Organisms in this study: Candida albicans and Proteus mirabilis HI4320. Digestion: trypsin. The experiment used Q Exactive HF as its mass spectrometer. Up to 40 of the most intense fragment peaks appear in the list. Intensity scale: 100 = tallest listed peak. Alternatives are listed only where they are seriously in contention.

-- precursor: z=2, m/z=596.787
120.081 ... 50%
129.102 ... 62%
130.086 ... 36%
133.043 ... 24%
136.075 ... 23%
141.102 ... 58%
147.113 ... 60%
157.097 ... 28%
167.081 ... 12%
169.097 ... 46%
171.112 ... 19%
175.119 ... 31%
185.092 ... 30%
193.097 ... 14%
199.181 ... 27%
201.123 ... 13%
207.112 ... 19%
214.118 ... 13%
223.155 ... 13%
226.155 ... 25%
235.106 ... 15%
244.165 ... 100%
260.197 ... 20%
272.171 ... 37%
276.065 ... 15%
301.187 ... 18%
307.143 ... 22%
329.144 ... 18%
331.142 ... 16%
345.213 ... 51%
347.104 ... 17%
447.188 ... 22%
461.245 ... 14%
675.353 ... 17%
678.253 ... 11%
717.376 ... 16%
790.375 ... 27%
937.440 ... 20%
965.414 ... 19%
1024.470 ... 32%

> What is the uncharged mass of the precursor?
That works out to 1191.559 Da: (m/z − 1.00728) × 2.

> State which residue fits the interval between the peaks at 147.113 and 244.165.
The residue matching the gap of 97.052 is proline (P), residue mass 97.053.

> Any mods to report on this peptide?
Yes, the peptide carries carbamidomethylation on C6.

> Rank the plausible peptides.
APSFDC[Carbamidomethyl]AVTPK
Reliability: very high, 99%

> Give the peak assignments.
immonium F (120.081), y1-H2O (129.102), y1-NH3 (130.086), immonium C(cam) (133.043), a2 (141.102), y1 (147.113), internal-PS-CO (157.097), internal-PS-H2O (167.081), b2 (169.097), internal-AV (171.112), internal-PS (185.092), internal-VT (201.123), internal-SF-CO (207.112), y2-H2O (226.155), internal-SF (235.106), y2 (244.165), internal-DC[Carbamidomethyl] (276.065), internal-C[Carbamidomethyl]AV (331.142), y3 (345.213), internal-DC[Carbamidomethyl]A (347.104), internal-PSFD (447.188), y6 (675.353), b6 (678.253), y7 (790.375), y8 (937.440), y9 (1024.470)

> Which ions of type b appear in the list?
b2 and b6.

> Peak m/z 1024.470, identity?
What appears at m/z 1024.470 is y9, namely the last 9 residues (SFDCAVTPK), charge 1+.

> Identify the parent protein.
Exported protein (PMI0330, B4EUR2, Proteus mirabilis), residues 20 to 30.